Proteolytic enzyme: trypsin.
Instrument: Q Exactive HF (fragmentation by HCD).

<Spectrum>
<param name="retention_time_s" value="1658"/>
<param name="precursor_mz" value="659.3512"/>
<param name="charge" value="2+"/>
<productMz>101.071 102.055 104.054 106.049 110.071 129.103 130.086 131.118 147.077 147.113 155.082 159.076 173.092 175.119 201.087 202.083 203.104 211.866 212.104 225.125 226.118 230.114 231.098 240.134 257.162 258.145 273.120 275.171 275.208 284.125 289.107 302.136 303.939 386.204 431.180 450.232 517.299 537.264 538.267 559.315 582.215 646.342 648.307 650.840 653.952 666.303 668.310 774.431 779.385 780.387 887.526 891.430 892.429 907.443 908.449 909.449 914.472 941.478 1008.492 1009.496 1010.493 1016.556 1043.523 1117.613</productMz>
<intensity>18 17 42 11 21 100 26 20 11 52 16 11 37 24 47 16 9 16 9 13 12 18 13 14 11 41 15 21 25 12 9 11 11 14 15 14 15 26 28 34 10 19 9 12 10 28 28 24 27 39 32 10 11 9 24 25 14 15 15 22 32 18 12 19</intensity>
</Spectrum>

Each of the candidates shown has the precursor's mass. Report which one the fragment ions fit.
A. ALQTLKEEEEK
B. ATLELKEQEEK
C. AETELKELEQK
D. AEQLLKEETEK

AETELKELEQK, labeled C. b and y ions with a match: 1 for A, 2 for B, 14 for C and 5 for D.

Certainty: near certain, 99%
Fragment assignments: 147.113: y(1)+, 275.171: y(2)+, 517.299: y(4)+, 646.342: y(5)+, 774.431: y(6)+, 887.526: y(7)+, 1016.556: y(8)+, 1117.613: y(9)+, 559.315: y(9)++, 201.087: b(2)+, 302.136: b(3)+, 431.180: b(4)+, 914.472: b(8)+, 1043.523: b(9)+, 129.103: y(1)-H2O+, 130.086: y(1)-NH3+, 257.162: y(2)-H2O+, 258.145: y(2)-NH3+, 386.204: y(3)-H2O+, 284.125: b(3)-H2O+, 173.092: a(2)+, 650.840: precursor-NH3++, 101.071: imm Q, 102.055: imm E